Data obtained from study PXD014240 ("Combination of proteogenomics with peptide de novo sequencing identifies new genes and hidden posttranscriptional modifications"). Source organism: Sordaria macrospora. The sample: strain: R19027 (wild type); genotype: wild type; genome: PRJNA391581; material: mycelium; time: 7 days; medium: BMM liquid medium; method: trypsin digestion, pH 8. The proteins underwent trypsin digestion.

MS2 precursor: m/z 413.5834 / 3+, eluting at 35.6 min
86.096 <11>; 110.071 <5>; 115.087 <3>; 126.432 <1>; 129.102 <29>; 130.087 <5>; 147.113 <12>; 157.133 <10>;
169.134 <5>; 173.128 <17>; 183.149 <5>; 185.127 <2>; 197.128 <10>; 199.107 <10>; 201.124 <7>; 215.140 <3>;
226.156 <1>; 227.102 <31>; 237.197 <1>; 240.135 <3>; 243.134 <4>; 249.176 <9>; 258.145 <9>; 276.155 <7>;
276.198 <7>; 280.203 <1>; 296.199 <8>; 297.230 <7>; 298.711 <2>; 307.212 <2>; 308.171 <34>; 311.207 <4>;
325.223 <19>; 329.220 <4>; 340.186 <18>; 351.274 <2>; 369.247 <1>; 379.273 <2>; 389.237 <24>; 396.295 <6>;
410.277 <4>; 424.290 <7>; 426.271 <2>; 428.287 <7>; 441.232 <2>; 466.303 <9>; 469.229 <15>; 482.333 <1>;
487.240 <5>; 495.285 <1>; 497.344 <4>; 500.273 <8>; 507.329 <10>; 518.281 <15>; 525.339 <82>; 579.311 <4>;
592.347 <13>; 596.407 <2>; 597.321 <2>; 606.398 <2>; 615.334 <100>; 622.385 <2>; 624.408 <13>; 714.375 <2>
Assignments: 147.113 = y1 | 276.155 = y2 | 389.237 = y3 | 518.281 = y4 | 615.334 = y5 | 308.171 = y5(2+) | 201.124 = b2 | 329.220 = b3 | 426.271 = b4 | 525.339 = b5 | 624.408 = b6 | 129.102 = y1-H2O | 130.087 = y1-NH3 | 258.145 = y2-H2O | 500.273 = y4-H2O | 597.321 = y5-H2O | 311.207 = b3-H2O | 507.329 = b5-H2O | 606.398 = b6-H2O | 173.128 = a2 | 497.344 = a5 | 169.134 = internal PV-CO | 197.128 = internal PV | 199.107 = internal PE-CO | 215.140 = internal EL-CO | 226.156 = internal KP | 227.102 = internal PE | 243.134 = internal EL | 296.199 = internal PVV | 325.223 = internal KPV | 340.186 = internal PEL | 424.290 = internal KPVV | 469.229 = internal PELE | 86.096 = imm L/I
Ranked matches: {"SLKPVVPELEK": "99%"}
Mass error: +0.1 ppm
Matched intensity: 81%
Bonds covered: 9 of 10
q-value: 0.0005
From protein: Phosphoglycerate kinase (SMACR_03048, A0A8S8ZW14)
Location: 77-87
Peptide ends: one end was not made by the enzyme